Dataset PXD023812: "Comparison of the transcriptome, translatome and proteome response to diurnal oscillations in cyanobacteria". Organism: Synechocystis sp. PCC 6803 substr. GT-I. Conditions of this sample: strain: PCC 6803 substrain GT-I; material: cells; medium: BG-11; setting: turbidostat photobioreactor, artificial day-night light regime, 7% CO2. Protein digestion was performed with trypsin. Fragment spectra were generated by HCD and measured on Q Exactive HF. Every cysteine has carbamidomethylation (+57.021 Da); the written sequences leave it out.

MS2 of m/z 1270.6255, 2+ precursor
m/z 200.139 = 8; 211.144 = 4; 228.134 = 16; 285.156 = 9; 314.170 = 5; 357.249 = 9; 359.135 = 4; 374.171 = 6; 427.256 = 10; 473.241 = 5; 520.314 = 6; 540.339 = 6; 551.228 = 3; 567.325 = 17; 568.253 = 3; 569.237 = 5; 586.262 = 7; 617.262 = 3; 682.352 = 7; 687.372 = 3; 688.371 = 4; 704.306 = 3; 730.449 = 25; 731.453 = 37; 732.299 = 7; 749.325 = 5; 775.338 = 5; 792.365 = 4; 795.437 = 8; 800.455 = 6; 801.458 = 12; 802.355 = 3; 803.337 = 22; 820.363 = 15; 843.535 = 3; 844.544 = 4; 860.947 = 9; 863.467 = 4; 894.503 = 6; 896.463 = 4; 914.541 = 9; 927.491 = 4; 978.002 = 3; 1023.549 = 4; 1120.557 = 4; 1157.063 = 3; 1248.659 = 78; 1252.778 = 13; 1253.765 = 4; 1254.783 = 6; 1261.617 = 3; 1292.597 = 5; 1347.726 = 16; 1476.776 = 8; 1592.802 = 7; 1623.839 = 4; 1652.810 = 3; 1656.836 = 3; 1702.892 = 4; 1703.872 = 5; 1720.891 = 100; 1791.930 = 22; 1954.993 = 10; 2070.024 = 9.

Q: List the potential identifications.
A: NLGWDYAPFEVPQEVLDYTRK 99%

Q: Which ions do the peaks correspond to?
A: 567.325 = y4, 682.352 = y5, 795.437 = y6, 894.503 = y7, 1023.549 = y8, 1248.659 = y10, 1347.726 = y11, 1476.776 = y12, 1623.839 = y13, 1720.891 = y14, 860.947 = y14++, 1791.930 = y15, 896.463 = y15++, 1954.993 = y16, 978.002 = y16++, 2070.024 = y17, 1157.063 = y19++, 228.134 = b2, 285.156 = b3, 586.262 = b5, 749.325 = b6, 820.363 = b7, 1292.597 = b11, 1702.892 = y14-H2O, 1703.872 = y14-NH3, 568.253 = b5-H2O, 569.237 = b5-NH3, 732.299 = b6-NH3, 802.355 = b7-H2O, 803.337 = b7-NH3, 200.139 = a2, 792.365 = a7, 1261.617 = p-H2O++, 359.135 = internal GWD, 374.171 = internal PFE, 473.241 = internal PFEV

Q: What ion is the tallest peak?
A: The ion at m/z 1720.891 is y14, corresponding to the last 14 residues (PFEVPQEVLDYTRK), charge 1+.

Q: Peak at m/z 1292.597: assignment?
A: That peak, m/z 1292.597, is b11: the first 11 residues (NLGWDYAPFEV), charge 1+.